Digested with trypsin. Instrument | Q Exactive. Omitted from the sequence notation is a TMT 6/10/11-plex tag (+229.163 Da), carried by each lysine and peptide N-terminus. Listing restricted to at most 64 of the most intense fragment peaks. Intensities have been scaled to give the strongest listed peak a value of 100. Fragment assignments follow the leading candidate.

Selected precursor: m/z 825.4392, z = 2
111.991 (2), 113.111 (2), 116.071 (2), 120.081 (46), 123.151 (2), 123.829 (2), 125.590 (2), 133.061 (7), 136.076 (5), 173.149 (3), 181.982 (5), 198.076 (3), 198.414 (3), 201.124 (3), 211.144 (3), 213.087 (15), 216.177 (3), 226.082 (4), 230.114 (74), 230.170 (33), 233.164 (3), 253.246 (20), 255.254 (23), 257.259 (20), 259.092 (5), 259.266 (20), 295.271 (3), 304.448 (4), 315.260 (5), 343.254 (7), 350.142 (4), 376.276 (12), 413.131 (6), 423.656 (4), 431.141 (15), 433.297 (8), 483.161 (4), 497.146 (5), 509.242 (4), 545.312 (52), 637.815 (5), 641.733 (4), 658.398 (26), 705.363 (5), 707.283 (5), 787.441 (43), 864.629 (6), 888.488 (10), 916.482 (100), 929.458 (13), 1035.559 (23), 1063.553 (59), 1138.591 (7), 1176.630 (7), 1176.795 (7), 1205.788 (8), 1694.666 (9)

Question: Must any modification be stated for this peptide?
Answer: No, none.

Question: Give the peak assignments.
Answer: 120.081 (F immonium), 133.061 (y1), 213.087 (y2-17), 230.114 (y2), 230.170 (cleaved tag), 259.092 (internal EE), 315.260 (a1), 343.254 (b1), 545.312 (b3), 658.398 (b4), 787.441 (b5), 888.488 (a6), 916.482 (b6), 1035.559 (a7), 1063.553 (b7), 1176.630 (b8)

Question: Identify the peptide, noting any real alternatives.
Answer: LSDIEEFILMPN - secure, 99%

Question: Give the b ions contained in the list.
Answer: b1, b3, b4, b5, b6, b7 and b8.

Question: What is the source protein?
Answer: Clathrin heavy chain (KIW84_021066, A0A9D4Y8V1, Pisum sativum), residues 1196 to 1207; number of other genes with the same peptide: 1.

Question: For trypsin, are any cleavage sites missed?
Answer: No missed cleavages.